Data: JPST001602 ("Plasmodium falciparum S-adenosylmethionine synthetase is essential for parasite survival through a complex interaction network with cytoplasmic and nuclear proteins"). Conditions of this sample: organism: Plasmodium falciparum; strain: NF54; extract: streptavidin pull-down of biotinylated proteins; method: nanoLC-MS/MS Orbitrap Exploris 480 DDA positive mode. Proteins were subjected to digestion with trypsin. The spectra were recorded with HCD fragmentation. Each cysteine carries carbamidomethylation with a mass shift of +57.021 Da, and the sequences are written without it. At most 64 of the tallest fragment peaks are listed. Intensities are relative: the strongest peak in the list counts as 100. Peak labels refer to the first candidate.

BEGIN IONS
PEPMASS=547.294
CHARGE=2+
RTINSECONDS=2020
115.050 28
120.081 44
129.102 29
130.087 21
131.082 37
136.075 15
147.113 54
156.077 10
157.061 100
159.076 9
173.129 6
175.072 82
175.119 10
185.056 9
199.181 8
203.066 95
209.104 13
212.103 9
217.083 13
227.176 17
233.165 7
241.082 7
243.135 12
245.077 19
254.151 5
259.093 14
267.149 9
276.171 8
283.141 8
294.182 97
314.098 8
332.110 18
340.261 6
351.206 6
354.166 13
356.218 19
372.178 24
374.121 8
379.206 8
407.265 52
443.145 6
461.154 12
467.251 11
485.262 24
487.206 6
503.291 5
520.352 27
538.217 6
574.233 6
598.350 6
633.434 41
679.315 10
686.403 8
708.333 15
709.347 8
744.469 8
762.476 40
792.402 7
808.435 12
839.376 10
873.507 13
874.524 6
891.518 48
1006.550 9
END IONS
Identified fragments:
y1 +K 147.113
y2 +F 294.182
y3 +I 407.265
y4 +L 520.352
y5 +L 633.434
y6 +E 762.476
y7 +E 891.518
y8 +D 1006.550
b2 +SD 203.066
b3 +E 332.110
b4 +E 461.154
b5 +L 574.233
y1-18 129.102
y1-17 130.087
y2-18 276.171
y6-18 744.469
y7-18 873.507
b2-18 185.056
b3-18 314.098
b4-18 443.145
a2 175.072
LL-28 internal 199.181
DE-28 internal 217.083
LL internal 227.176
EE-18 internal 241.082
EL internal 243.135
DE internal 245.077
EE internal 259.093
LLI internal 340.261
EEL-18 internal 354.166
ELL internal 356.218
EEL internal 372.178
DEE internal 374.121
EELL internal 485.262
DEEL internal 487.206
imm. F 120.081
Best match: SDEELLIFK, very high, 99%
Mods: none | Calculated mass: 1092.5703 Da | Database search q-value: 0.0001 | Neutral mass: 1092.573 Da | Order taken from the database: none